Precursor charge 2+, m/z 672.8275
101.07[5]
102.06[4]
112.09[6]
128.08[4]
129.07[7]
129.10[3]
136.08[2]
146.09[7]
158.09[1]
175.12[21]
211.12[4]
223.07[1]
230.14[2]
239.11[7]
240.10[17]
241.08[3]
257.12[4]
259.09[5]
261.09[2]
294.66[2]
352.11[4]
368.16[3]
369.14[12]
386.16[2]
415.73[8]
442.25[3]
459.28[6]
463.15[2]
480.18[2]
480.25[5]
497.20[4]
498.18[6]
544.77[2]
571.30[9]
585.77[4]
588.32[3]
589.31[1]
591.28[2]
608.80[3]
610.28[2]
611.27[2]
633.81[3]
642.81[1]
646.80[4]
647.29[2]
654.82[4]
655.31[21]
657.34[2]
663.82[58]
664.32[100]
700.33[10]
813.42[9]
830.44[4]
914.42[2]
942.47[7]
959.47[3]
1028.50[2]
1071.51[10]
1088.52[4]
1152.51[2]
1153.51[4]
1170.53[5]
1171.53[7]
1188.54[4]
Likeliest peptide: QQEELEEQRR
Probability: 99%
Close rivals: none
Modified residues: none
Share of listed intensity explained: 81%
Cleavages seen: 7 of 9
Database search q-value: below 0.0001
Species: Mytilus edulis
Precursor neutral mass: 1343.640 Da
Peak assignments: 101.07 a1; 102.06 Imm-E; 112.09 Imm-R-17; 158.09 y1-17; 175.12 y1; 239.11 b2-18; 240.10 b2-17; 241.08 int EE-18; 257.12 b2; 259.09 int EE; 368.16 b3-18; 369.14 b3-17; 386.16 b3; 415.73 y6^2; 442.25 y3-17; 459.28 y3; 480.25 y7^2; 497.20 b4-18; 498.18 b4-17; 544.77 y8^2; 571.30 y4-17; 585.77 b9^2; 588.32 y4; 608.80 y9^2; 610.28 b5-18; 611.27 b5-17; 663.82 parent-18^2; 664.32 parent-17^2; 700.33 y5-17; 813.42 y6-17; 830.44 y6; 942.47 y7-17; 959.47 y7; 1071.51 y8-17; 1088.52 y8; 1152.51 b9-18; 1153.51 b9-17; 1170.53 b9; 1171.53 b9 M+1

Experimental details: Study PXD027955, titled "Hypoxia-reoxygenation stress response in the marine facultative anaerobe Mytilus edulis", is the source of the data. The biological material was derived from Mytilus edulis. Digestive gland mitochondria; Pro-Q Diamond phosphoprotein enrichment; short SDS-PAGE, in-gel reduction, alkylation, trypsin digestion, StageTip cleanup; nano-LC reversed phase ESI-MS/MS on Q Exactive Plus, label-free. The sample: material: digestive gland mitochondria; extract: phosphoprotein enrichment; treatment: normoxic control. Cleavage enzyme: trypsin.